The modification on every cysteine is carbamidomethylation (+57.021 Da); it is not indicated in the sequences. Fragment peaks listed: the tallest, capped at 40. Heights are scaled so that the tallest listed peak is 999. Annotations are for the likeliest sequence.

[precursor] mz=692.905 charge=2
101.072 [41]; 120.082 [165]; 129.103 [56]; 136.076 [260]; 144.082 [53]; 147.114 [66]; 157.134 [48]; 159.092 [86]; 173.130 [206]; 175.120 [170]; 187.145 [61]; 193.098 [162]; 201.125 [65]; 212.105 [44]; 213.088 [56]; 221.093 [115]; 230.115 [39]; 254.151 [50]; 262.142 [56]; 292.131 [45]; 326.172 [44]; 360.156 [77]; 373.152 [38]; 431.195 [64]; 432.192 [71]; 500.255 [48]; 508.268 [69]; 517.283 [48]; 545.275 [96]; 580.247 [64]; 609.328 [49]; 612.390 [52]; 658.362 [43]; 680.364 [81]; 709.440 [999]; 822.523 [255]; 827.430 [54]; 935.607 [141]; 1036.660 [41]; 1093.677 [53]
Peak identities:
* 175.12 = y1
* 612.39 = y5
* 709.44 = y6
* 822.52 = y7
* 935.61 = y8
* 1036.66 = y9
* 1093.68 = y10
* 221.09 = b2
* 292.13 = b3
* 432.19 = b5-H2O
* 545.28 = b6-H2O
* 658.36 = b7-H2O
* 193.10 = a2
* 212.11 = int. AGT-H2O
* 230.12 = int. AGT
* 101.07 = Q immonium
* 136.08 = Y immonium
Match: GYAGTLLPPVIQR - near certain, 99%
Mods: none
Calculated mass: 1383.7874 Da
Explained intensity: 62%
Bond coverage: 8 of 12
Taxon: Candida albicans
Precursor neutral mass: 1383.795 Da

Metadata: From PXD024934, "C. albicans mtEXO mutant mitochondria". The biological material was derived from Candida albicans. The sample was digested using trypsin. Acquisition: HCD on LTQ Orbitrap Elite.